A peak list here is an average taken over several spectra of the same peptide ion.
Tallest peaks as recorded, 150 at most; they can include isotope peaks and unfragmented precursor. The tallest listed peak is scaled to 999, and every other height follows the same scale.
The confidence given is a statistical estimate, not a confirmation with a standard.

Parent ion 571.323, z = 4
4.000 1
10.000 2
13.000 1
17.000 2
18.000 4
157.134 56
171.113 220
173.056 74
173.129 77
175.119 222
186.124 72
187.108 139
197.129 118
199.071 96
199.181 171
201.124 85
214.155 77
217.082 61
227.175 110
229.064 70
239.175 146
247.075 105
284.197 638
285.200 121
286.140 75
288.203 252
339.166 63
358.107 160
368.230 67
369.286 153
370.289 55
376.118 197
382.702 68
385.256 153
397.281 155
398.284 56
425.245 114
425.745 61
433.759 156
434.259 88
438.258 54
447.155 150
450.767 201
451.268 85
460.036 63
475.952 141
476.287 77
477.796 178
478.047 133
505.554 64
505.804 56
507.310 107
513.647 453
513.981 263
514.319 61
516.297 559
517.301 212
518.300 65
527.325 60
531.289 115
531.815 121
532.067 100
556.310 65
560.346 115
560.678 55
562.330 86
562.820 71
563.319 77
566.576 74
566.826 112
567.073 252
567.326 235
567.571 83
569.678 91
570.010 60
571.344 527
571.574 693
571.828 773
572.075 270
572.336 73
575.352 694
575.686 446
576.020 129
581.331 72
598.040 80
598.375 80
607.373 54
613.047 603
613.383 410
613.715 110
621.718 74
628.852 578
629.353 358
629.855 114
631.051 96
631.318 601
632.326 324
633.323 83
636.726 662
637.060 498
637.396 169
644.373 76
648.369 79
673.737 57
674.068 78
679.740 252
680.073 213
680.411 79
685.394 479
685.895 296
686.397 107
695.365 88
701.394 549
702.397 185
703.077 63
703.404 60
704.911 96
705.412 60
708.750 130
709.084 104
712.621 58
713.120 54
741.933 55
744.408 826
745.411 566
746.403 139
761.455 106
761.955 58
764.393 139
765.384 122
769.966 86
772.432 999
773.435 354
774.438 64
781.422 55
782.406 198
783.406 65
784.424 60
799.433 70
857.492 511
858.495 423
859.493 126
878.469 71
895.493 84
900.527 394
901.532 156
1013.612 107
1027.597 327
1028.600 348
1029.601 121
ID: QLDKLN(+0.98)SLLDGALKAGLNEIR [99%]
Modifications: deamidation on N6
Elemental formula: C99H172N28O33
Calculated monoisotopic mass: 2281.2642 Da
Explained intensity: 27%
Cleavages seen: 11 of 20
From protein: Uncharacterized protein YggE (yggE, P0ADS6)
Taxon: Escherichia coli
Peak labels:
  175.12 y1
  214.16 a2
  286.14 internal-LDG
  288.20 y2
  339.17 b3-H2O
  450.77 y8^2
  451.27 y8^2 isotope
  507.31 y9^2
  531.29 y4
  562.82 y11-NH3^2
  563.32 y11-NH3^2 isotope
  566.83 p-H2O^4
  567.07 p-NH3^4
  567.33 p-NH3^4 isotope
  567.57 p-NH3^4 2nd isotope
  581.33 b5-NH3
  628.85 y12^2
  629.35 y12^2 isotope
  629.86 y12^2 2nd isotope
  644.37 y5
  685.39 y13^2
  685.90 y13^2 isotope
  686.40 y13^2 2nd isotope
  701.39 y6
  702.40 y6 isotope
  703.40 y6 2nd isotope
  741.93 y14^2
  772.43 y7
  773.44 y7 isotope
  774.44 y7 2nd isotope
  782.41 b7-H2O
  783.41 b7-H2O isotope
  895.49 b8-H2O
  900.53 y8
  901.53 y8 isotope
  1013.61 y9

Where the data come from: Organism(s): Escherichia coli. The spectra were recorded with HCD fragmentation.